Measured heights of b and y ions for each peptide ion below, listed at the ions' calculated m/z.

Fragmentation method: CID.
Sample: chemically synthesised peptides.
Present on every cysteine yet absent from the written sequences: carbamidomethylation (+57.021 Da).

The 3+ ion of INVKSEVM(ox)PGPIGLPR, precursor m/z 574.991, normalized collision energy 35
228.134 102 <b2>
272.172 41 <y2>
327.203 265 <b3>
385.256 41 <y3>
403.748 1000 <y8^2>
442.277 286 <y4>
455.298 20 <b4>
459.242 612 <b8^2>
477.266 245 <y9^2>
507.768 41 <b9^2>
526.800 122 <y10^2>
536.279 571 <b10^2>
542.330 20 <b5>
555.361 61 <y5>
591.321 102 <y11^2>
634.837 41 <y12^2>
641.347 122 <b12^2>
652.414 653 <y6>
669.858 41 <b13^2>
671.372 41 <b6>
698.884 143 <y13^2>
709.436 61 <y7>
726.400 41 <b14^2>
748.419 265 <y14^2>
770.441 163 <b7>
805.440 102 <y15^2>
806.488 837 <y8>
917.476 531 <b8>
1071.550 82 <b10>

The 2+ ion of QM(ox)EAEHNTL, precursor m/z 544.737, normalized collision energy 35
233.150 200 <y2>
428.666 200 <b7^2>
479.190 1000 <b8^2>
484.251 300 <y4>
613.294 300 <y5>
684.331 200 <y6>
742.282 100 <b6>
813.374 300 <y7>

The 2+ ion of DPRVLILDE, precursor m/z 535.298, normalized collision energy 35
213.087 10 <b2>
263.087 650 <y2>
347.716 50 <b6^2>
369.188 30 <b3>
376.171 720 <y3>
404.258 130 <b7^2>
461.771 510 <b8^2>
468.257 60 <b4>
477.785 120 <y8^2>
489.255 470 <y4>
581.341 410 <b5>
602.340 50 <y5>
694.425 1000 <b6>
701.408 50 <y6>
807.509 960 <b7>
857.509 20 <y7>
922.536 280 <b8>

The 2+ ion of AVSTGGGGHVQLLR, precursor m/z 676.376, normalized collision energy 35
258.145 20 <b3>
288.203 70 <y2>
359.193 20 <b4>
401.287 120 <y3>
411.751 30 <y7^2>
416.214 40 <b5>
440.262 30 <y8^2>
468.772 80 <y9^2>
473.235 30 <b6>
497.283 190 <y10^2>
529.346 290 <y4>
530.257 70 <b7>
547.807 370 <y11^2>
587.278 20 <b8>
589.320 20 <b13^2>
591.323 1000 <y12^2>
628.414 240 <y5>
640.857 130 <y13^2>
724.337 100 <b9>
765.473 140 <y6>
822.494 120 <y7>
823.406 140 <b10>
879.516 180 <y8>
936.537 280 <y9>
951.464 110 <b11>
993.559 350 <y10>
1064.548 120 <b12>
1094.607 90 <y11>
1177.632 150 <b13>
1181.639 170 <y12>